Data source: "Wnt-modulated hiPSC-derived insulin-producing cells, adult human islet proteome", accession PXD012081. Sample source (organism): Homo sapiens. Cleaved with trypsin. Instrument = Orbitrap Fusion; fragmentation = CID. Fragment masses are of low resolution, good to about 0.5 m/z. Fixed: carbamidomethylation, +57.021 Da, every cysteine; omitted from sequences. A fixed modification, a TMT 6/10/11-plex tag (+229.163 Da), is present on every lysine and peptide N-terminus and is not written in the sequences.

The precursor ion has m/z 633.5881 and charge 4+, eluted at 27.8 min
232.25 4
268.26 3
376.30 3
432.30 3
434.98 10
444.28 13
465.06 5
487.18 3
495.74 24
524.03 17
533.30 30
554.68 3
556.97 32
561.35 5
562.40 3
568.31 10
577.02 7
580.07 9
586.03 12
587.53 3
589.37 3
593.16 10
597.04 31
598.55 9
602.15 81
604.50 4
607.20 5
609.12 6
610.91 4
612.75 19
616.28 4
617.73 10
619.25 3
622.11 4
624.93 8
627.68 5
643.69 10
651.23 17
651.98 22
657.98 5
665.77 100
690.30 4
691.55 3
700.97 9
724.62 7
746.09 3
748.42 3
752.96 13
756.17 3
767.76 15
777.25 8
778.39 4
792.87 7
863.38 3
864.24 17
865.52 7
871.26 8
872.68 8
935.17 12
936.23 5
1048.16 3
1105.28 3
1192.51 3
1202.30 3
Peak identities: [(232.25, "y2 +GR"), (432.30, "y4 +AE"), (561.35, "y5 +E"), (690.30, "y6 +E"), (777.25, "y7 +S"), (864.24, "y8 +S"), (935.17, "y9 +A"), (1105.28, "y11 +GL"), (602.15, "y12²⁺ +P"), (865.52, "y17²⁺"), (587.53, "b1 +K"), (568.31, "b7²⁺"), (1192.51, "b8 +G"), (597.04, "b8²⁺"), (665.77, "b9²⁺ +H"), (533.30, "b12³⁺ +PGL"), (556.97, "b13³⁺ +A"), (700.97, "b17³⁺"), (767.76, "b19³⁺ +AE"), (616.28, "a2"), (593.16, "y12-NH3²⁺ or y12-H2O²⁺"), (778.39, "y7 13C"), (936.23, "y9 13C")]
Rank 1: KGTGLGYGHPGLASSEEAEGR
How sure: 99%
Modifications: only the fixed ones
Molecular formula: C103[13C]8H177N29[15N]2O36
Theoretical neutral mass: 2530.3182 Da
Precursor error: +2.0 ppm
Intensity explained: 56%
Bonds covered: 13 of 20
From protein: RNA-binding protein 6 (RBM6, P78332)
Residues: 1066-1086
Taxon: Homo sapiens
Neutral mass: 2530.323 Da
Order taken from the database: G2-G4, L5-Y7, G11-L12, A18-E19, G20-R21